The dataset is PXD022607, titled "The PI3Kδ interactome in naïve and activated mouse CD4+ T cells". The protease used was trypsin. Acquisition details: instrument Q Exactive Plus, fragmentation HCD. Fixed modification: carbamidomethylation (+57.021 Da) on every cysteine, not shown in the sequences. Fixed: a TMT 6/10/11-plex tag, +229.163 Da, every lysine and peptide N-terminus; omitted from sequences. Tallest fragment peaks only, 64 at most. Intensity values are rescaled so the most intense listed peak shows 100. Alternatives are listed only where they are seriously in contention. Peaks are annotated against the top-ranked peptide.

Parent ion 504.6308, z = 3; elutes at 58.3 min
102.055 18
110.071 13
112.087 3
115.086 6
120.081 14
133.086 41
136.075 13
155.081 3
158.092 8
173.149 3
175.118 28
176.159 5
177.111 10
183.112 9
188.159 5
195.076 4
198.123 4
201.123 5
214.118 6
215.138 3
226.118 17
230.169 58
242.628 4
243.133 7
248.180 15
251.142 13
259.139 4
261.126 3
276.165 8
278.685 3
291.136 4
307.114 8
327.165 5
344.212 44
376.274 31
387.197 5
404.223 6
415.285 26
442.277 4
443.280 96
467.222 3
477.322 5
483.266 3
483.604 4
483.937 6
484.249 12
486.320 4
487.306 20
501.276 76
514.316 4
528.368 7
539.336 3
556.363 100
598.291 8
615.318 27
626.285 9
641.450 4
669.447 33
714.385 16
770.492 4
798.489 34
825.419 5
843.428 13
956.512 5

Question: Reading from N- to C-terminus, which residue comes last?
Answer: R, that is, arginine.

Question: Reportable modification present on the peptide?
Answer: Nope.

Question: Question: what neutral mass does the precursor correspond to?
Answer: From (m/z − 1.00728) × 3 we get 1510.871 Da.

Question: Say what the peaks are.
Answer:
y_1 +R	175.118
y_2 +T	276.165
y_3 +Q	404.223
y_4 +P	501.276
y_4^2	251.142
y_5 +N	615.318
y_6 +V	714.385
y_7 +E	843.428
y_8 +I	956.512
b_1 +N	344.212
b_2 +V	443.280
b_3 +L	556.363
b_4 +I	669.447
b_5 +E	798.489
y_1-NH3	158.092
y_2-NH3	259.139
y_3-NH3	387.197
y_4-H2O	483.266
y_4-NH3	484.249
y_4-NH3^2	242.628
y_5-NH3	598.291
y_7-H2O	825.419
b_3-NH3	539.336
a_2	415.285
a_3	528.368
a_4	641.450
a_5	770.492
PQ-CO internal	198.123
VN internal	214.118
IE-CO internal	215.138
PQ internal	226.118
IE internal	243.133
PQT internal	327.165
imm(E)	102.055
imm(R-NH3)	112.087
intact tag	230.169

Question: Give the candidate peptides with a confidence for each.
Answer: NVLIEVNPQTR, probability 0.90

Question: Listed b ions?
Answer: b1, b2, b3, b4 and b5.

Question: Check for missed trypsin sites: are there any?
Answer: No, none.

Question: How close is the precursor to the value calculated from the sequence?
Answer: Since the calculated m/z is 504.6296, the error works out to +2.3 ppm.